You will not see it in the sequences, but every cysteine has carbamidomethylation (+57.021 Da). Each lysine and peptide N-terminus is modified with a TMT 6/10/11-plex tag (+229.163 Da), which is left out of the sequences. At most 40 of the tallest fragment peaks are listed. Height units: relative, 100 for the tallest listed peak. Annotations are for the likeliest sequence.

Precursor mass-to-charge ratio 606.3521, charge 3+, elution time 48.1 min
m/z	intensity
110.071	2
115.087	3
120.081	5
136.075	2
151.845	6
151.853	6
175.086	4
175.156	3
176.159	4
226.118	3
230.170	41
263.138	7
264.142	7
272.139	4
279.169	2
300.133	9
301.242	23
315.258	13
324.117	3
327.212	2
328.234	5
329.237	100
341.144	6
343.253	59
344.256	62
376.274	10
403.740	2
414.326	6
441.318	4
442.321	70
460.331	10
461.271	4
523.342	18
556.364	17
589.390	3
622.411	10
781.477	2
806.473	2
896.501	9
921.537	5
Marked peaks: imm F at 120.081 | internal PQ at 226.118 | cleaved tag at 230.170 | internal PW[Oxidation]-CO at 272.139 | internal PW[Oxidation] at 300.133 | a1 at 315.258 | internal PQD at 341.144 | b1 at 343.253 | y1 at 376.274 | a2 at 414.326 | b2 at 442.321 | y5++ at 461.271 | y2 at 523.342 | b3 at 556.364 | y3 at 622.411 | b5 at 781.477 | y4-H2O at 806.473 | b6 at 896.501 | y5 at 921.537
Assignment: IVNPQDPW[Oxidation]VFK [0.75]
Neutral mass: 1816.034 Da

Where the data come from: Origin (species): Oceanidesulfovibrio marinus. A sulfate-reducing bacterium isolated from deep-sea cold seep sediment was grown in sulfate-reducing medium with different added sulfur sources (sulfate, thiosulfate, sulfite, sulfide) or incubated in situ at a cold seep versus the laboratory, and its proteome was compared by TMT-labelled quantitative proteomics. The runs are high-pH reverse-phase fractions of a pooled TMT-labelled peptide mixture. Experimental condition: run type: fraction series; strain: CS1; material: cells. Enzymatic digestion was performed using trypsin. Fragment spectra were generated by HCD and measured on Q Exactive Plus.